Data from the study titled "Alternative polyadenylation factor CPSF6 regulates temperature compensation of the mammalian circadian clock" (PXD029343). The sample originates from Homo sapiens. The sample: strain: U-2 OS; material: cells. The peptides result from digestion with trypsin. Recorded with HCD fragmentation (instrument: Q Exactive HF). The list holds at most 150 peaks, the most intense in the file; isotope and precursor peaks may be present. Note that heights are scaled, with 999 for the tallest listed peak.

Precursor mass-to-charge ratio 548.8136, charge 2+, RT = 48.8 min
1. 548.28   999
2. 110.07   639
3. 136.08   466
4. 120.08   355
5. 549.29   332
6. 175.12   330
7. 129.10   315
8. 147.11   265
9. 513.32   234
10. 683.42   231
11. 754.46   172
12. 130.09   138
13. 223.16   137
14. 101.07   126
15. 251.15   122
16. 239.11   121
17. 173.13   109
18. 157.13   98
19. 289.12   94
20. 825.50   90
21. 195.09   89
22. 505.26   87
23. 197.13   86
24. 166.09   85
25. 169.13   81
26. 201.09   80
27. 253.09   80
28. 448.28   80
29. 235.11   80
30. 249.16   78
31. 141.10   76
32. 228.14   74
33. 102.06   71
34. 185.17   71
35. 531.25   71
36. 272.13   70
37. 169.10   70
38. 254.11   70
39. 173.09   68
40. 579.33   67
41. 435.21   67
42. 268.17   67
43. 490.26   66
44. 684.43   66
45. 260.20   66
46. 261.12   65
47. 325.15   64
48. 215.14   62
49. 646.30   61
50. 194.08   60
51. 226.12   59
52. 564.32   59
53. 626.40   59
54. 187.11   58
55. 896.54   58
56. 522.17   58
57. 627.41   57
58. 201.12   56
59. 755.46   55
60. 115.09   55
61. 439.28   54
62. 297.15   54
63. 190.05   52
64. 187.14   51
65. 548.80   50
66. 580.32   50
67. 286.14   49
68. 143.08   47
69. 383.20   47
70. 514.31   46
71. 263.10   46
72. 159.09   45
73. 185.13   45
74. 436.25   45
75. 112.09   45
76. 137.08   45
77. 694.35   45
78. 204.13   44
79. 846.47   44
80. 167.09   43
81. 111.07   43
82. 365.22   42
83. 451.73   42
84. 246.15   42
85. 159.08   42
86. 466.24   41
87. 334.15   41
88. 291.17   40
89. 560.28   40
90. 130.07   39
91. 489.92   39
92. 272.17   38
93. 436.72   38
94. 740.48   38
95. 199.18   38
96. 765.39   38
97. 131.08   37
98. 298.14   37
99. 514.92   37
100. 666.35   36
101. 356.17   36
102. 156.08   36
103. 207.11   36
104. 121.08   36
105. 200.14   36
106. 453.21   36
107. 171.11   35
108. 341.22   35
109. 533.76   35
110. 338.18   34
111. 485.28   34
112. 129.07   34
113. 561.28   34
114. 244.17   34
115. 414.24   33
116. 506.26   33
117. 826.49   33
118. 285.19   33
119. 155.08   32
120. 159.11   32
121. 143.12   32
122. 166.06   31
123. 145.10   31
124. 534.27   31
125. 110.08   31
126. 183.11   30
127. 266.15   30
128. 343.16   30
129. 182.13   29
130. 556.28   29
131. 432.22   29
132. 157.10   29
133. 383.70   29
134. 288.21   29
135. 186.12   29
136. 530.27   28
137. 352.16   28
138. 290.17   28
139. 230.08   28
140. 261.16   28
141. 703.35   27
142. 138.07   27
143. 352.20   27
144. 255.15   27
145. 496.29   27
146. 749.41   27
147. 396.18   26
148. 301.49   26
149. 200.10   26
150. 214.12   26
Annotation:
- 102.06: a1+
- 112.09: imm. R-NH3
- 173.09: a2+
- 175.12: y1+
- 201.09: b2+
- 246.15: y2+
- 254.11: b3-H2O+
- 272.13: b3+
- 325.15: b4-H2O+
- 343.16: b4+
- 453.21: b6-H2O+
- 496.29: y5-NH3+
- 513.32: y5+
- 626.40: y6+
- 683.42: y7+
- 684.43: y7+ M+1
- 754.46: y8+
- 755.46: y8+ M+1
- 825.50: y9+
- 896.54: y10+
Rank 1: EAAAAGLPGLAR
Assignment confidence: 99%
Alternatives: none in contention
Modified residues: none
Elemental formula: C47H81N15O15
Calculated monoisotopic mass: 1095.6037 Da
Mass error: +8.2 ppm
Intensity explained: 17%
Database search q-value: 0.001
Source protein: Carboxypeptidase D (CPD, O75976)
Position in protein: 70-81
Taxon: Homo sapiens